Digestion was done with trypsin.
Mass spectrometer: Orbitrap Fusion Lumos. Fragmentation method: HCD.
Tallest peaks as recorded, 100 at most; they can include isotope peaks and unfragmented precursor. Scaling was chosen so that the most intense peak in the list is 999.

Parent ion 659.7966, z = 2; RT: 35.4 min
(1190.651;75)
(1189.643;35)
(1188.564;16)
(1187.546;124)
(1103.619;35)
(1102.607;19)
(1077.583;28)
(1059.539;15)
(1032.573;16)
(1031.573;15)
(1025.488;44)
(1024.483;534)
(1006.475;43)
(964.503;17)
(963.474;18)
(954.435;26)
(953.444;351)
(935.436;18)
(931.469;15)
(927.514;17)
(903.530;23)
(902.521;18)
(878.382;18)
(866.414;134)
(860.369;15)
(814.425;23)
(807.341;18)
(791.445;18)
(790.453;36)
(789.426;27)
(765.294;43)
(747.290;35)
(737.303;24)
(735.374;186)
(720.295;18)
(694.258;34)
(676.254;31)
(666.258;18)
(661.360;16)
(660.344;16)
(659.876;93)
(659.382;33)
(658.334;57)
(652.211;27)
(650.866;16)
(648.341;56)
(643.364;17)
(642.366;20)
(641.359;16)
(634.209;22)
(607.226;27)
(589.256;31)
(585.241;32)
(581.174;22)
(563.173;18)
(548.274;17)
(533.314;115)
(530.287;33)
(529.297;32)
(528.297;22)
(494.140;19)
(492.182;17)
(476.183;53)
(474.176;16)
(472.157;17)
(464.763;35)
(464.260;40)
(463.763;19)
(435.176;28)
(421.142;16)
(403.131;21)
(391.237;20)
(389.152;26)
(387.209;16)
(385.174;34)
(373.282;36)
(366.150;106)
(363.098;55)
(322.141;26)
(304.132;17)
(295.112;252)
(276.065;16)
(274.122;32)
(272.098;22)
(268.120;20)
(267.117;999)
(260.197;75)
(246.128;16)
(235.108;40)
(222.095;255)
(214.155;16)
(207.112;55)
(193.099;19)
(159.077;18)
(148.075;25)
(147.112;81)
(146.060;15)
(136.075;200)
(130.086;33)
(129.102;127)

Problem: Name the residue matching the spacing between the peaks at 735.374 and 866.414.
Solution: The residue matching the gap of 131.040 is methionine (M), residue mass 131.040.

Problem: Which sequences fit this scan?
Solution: MYASMSDC(cam)LIK, probability 99%

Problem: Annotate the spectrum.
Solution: [(147.112, "y1"), (260.197, "y2"), (373.282, "y3"), (533.314, "y4"), (648.341, "y5"), (735.374, "y6"), (866.414, "y7"), (953.444, "y8"), (1024.483, "y9"), (1187.546, "y10"), (295.112, "b2"), (366.150, "b3"), (129.102, "y1-H2O"), (130.086, "y1-NH3"), (935.436, "y8-H2O"), (1006.475, "y9-H2O"), (267.117, "a2"), (159.077, "internal-AS"), (207.112, "internal-YA-CO"), (235.108, "internal-YA"), (246.128, "internal-C(cam)L-CO"), (274.122, "internal-C(cam)L"), (276.065, "internal-DC(cam)"), (304.132, "internal-YAS-H2O"), (322.141, "internal-YAS"), (363.098, "internal-SDC(cam)"), (387.209, "internal-C(cam)LI"), (389.152, "internal-DC(cam)L"), (421.142, "internal-SMSD"), (476.183, "internal-SDC(cam)L"), (494.140, "internal-MSDC(cam)"), (136.075, "Imm-Y"), (268.120, "a2 iso1"), (1025.488, "y9 iso1")]